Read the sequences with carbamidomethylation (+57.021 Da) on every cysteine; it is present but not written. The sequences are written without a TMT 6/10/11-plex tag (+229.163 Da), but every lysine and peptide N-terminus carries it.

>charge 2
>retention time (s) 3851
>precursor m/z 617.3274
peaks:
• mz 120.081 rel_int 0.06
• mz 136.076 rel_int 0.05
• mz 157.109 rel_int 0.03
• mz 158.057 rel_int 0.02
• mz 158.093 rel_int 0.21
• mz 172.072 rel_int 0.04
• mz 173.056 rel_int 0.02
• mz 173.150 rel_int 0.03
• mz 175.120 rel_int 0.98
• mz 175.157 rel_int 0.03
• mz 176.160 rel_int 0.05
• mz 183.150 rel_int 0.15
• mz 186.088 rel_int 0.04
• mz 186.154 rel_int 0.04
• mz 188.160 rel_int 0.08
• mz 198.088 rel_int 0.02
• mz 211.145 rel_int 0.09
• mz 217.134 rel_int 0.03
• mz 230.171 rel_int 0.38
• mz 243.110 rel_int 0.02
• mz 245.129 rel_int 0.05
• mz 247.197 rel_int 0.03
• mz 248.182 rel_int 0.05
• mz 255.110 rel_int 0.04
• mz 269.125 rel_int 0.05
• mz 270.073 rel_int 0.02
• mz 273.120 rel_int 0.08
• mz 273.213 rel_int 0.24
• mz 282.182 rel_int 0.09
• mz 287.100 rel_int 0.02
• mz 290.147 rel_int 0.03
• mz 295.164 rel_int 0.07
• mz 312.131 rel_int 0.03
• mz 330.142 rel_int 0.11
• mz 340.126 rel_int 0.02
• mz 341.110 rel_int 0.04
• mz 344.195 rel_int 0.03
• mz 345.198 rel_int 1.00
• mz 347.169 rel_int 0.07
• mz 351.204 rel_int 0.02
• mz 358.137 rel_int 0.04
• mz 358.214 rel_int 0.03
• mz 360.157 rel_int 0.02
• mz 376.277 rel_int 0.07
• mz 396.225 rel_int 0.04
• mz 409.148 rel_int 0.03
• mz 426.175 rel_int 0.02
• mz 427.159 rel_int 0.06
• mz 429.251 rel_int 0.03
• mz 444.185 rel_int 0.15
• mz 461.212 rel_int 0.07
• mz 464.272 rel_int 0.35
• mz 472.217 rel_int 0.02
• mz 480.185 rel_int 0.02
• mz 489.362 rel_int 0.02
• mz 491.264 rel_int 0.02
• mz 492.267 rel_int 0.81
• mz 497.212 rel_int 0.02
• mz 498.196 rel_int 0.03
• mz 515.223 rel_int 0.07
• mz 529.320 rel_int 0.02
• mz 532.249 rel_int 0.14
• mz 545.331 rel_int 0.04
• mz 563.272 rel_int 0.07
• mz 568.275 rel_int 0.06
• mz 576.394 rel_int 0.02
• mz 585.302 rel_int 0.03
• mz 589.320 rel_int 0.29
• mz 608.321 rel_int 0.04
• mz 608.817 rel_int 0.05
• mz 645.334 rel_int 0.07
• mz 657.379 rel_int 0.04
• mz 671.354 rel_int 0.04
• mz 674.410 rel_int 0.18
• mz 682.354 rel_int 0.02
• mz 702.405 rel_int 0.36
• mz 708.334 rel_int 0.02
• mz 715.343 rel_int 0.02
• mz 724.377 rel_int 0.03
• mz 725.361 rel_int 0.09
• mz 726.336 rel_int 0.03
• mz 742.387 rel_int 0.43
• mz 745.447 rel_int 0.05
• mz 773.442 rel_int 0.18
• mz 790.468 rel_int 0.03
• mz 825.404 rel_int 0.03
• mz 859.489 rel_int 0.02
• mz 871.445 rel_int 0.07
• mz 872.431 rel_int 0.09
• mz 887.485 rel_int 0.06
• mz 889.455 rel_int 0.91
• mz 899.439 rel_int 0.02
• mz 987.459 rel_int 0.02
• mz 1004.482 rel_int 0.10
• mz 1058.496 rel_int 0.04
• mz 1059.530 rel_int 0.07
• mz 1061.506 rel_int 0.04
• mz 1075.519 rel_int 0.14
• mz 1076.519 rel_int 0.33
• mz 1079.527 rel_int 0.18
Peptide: DFPIANGDR (very strong)
Modified residues: only the fixed ones; Elemental formula: C51[13C]4H85N14[15N]O17; Bonds covered: 8 of 8
Peak assignments:
  175.120 y1 +R
  290.147 y2 +D
  347.169 y3 +G
  461.212 y4 +N
  532.249 y5 +A
  645.334 y6 +I
  742.387 y7 +P
  889.455 y8 +F
  345.198 b1 +D
  492.267 b2 +F
  589.320 b3 +P
  702.405 b4 +I
  773.442 b5 +A
  887.485 b6 +N
  1059.530 b8 +GD
  157.109 y1-H2O
  158.093 y1-NH3
  273.120 y2-NH3
  330.142 y3-NH3
  444.185 y4-NH3
  515.223 y5-NH3
  724.377 y7-H2O
  725.361 y7-NH3
  871.445 y8-H2O
  872.431 y8-NH3
  464.272 a2
  674.410 a4
  745.447 a5
  859.489 a6
  608.321 p-H2O++
  608.817 p-NH3++
  172.072 internal NG
  173.056 internal GD
  183.150 internal PI-CO
  186.088 internal AN
  211.145 internal PI
  217.134 internal FP-CO
  243.110 internal ANG
  245.129 internal FP
  282.182 internal PIA
  287.100 internal NGD
  358.137 internal ANGD
  358.214 internal FPI
  396.225 internal PIAN
  429.251 internal FPIA
  568.275 internal PIANGD
  120.081 immonium F
  230.171 tag ion

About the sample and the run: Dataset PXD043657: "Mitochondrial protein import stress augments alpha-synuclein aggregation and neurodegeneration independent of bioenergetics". organism=Mus musculus. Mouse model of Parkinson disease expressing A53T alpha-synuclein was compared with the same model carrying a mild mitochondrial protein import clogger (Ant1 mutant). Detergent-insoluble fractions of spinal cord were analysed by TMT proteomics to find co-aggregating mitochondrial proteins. Proteolysis was carried out with trypsin. Measurements were performed with Orbitrap Fusion Lumos as the instrument.